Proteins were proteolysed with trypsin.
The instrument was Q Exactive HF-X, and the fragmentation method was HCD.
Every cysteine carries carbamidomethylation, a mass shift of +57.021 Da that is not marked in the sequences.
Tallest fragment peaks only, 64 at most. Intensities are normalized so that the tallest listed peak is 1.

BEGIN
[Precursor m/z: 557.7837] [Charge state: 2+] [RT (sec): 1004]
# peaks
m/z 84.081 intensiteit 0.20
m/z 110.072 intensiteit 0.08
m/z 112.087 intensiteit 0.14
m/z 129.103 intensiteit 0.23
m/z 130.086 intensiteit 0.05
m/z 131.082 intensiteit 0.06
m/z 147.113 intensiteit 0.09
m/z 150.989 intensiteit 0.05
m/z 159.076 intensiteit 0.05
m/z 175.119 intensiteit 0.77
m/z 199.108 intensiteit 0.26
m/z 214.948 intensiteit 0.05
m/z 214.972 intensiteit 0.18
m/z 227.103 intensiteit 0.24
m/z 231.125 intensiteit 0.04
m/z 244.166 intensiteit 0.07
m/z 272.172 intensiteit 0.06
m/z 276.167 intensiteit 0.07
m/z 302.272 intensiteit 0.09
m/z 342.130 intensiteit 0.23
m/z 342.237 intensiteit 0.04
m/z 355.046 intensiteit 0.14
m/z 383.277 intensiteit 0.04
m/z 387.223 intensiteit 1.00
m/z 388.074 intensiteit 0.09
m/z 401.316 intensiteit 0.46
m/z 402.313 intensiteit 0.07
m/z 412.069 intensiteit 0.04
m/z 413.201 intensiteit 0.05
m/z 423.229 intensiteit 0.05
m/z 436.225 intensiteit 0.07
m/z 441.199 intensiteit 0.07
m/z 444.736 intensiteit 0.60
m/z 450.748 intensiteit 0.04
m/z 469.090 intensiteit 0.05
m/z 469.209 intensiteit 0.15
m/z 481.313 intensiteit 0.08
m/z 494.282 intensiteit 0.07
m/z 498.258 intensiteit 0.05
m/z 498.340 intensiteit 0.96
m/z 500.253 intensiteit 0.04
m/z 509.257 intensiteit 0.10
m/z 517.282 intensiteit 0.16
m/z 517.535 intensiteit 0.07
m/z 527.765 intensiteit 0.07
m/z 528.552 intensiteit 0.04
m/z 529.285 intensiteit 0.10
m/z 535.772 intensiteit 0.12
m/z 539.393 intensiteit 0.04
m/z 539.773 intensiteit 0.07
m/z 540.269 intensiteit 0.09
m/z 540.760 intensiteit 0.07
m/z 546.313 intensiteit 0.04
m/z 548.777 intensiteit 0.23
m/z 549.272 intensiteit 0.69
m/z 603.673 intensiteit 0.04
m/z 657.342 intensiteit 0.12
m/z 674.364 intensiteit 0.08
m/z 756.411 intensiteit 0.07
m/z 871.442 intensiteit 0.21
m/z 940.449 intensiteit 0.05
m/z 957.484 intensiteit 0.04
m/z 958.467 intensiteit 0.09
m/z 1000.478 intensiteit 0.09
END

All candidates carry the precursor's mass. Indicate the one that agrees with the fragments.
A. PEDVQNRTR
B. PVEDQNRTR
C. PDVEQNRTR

The answer is A, PEDVQNRTR. The b and y ions that match come to 11 for A, 7 for B and 7 for C.

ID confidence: 99%
Peak labels: 387.223 -> y6(2+); 175.119 -> y1; 549.272 -> p-NH3(2+); 444.736 -> y7(2+); 199.108 -> a2; 227.103 -> b2; 342.130 -> b3; 548.777 -> p-H2O(2+); 871.442 -> y7-NH3; 112.087 -> immonium R-NH3; 657.342 -> y5-NH3; 509.257 -> y8(2+); 529.285 -> y4-NH3; 1000.478 -> y8-NH3; 674.364 -> y5; 276.167 -> y2; 436.225 -> y7-NH3(2+); 441.199 -> b4; 756.411 -> y6-NH3; 940.449 -> b8; 413.201 -> a4; 546.313 -> y4; 500.253 -> y8-H2O(2+)